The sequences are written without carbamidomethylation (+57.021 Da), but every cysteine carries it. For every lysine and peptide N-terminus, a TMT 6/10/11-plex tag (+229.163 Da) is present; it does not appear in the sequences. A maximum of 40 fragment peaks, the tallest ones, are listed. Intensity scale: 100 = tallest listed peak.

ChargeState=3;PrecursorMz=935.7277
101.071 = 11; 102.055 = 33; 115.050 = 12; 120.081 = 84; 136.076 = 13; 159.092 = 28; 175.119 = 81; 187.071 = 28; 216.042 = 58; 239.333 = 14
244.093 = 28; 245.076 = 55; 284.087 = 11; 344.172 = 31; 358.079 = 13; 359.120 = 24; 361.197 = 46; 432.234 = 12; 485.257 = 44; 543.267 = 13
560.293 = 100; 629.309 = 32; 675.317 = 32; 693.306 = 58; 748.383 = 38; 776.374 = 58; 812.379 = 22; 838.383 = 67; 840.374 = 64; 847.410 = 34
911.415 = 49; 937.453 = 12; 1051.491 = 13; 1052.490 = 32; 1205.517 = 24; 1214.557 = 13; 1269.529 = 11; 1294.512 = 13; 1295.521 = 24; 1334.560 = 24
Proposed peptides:
- GM[Oxidation]DSGFAGGEDEIY[Phospho]NVYDQAWR, 99%
PTMs: oxidation on M2 and phosphorylation on Y14
Elemental formula: C116[13C]4H171N29[15N]O44PS
Theoretical neutral mass: 2804.1628 Da
Precursor mass error: -0.6 ppm
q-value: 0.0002
Protein match: SNW domain-containing protein 1 (SNW1, Q13573)
Location: 417-438
Protein's organism: Homo sapiens
Measured neutral mass: 2804.161 Da
Labelled peaks: 101.07 = imm(Q), 102.06 = imm(E), 115.05 = int. GG, 120.08 = imm(F), 136.08 = imm(Y), 159.09 = imm(W), 175.12 = y1, 187.07 = int. GE, 216.04 = imm(Y(ph)), 244.09 = int. DQ, 245.08 = int. ED, 344.17 = y2-NH3, 358.08 = int. Y[Phospho]N, 359.12 = int. GGED, 361.20 = y2, 432.23 = y3, 485.26 = b3-CH4SO, 543.27 = y4-NH3, 560.29 = y4, 629.31 = b5-CH4SO, 675.32 = y5, 693.31 = b5, 776.37 = b6-CH4SO, 812.38 = a6, 838.38 = y6, 840.37 = b6, 847.41 = b7-CH4SO, 911.42 = b7, 937.45 = y7, 1051.49 = y8, 1205.52 = b11-CH4SO, 1269.53 = b11, 1294.51 = y9, 1334.56 = b12-CH4SO

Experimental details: Material from Homo sapiens was analysed. Sample conditions: material: epithelial cells; health: HER2-positive breast cancer; extract: phosphotyrosine immunoprecipitation and IMAC phosphopeptide enrichment. enzyme=trypsin. Measured on Q Exactive (HCD).